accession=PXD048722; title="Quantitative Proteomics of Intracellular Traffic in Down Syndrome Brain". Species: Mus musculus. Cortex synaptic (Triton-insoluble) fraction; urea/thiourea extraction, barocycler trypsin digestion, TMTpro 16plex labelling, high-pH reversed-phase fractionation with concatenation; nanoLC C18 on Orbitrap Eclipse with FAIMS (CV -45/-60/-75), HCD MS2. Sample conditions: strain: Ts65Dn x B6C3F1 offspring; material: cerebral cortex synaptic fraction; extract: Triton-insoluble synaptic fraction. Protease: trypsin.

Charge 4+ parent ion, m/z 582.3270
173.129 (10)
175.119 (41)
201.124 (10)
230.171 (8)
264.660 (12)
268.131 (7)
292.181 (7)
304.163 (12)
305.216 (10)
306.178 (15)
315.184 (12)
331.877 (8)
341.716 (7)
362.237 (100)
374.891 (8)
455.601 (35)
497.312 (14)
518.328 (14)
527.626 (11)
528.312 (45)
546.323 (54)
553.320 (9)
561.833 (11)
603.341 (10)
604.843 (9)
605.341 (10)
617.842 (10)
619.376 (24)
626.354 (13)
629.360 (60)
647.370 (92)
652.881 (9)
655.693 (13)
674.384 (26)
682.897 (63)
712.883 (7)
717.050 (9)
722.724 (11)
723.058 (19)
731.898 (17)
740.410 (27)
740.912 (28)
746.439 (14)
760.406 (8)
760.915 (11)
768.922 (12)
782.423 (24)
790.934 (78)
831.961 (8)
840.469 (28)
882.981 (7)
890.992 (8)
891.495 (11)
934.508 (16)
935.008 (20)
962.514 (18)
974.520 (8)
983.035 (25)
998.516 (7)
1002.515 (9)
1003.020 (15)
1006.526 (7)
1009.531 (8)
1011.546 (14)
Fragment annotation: 173.129 int TV-CO, 175.119 y1, 201.124 int TV, 304.163 y2, 305.216 cleaved tag, 331.877 y5^3, 362.237 b1, 374.891 y6^3, 455.601 y8^3, 497.312 y5^2, 518.328 a3, 527.626 y10^3, 528.312 b3-H2O, 546.323 b3, 553.320 y6-NH3^2, 561.833 y6^2, 617.842 y7-NH3^2, 619.376 a4, 626.354 y7^2, 629.360 b4-H2O, 647.370 b4, 655.693 y14^3, 674.384 y8-NH3^2, 682.897 y8^2, 731.898 y9-NH3^2, 740.410 y9^2, 740.912 y9^2 isotope, 746.439 b5, 782.423 y10-NH3^2, 790.934 y10^2, 831.961 y11-NH3^2, 840.469 y11^2, 890.992 y12^2, 891.495 y12^2 isotope, 934.508 y13^2, 935.008 y13^2 isotope, 962.514 b7, 974.520 y14-NH3^2, 983.035 y14^2
Top hit: [+304.2071]-GPSTVTDLEETK[+304.2071]RER [high, 99%]
Mods: a TMTpro tag on the N-terminus and a TMTpro tag on K12 | Elemental formula: C86[13C]14H170N24[15N]4O34 | Calculated mass: 2325.2785 Da | Intensity explained: 80% | Cleavages seen: 12 of 14 | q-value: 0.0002 | From protein: AP-2 complex subunit alpha-2 (Ap2a2, P17427) | Residues: 620-634 | Organism: Mus musculus | Precursor neutral mass: 2325.279 Da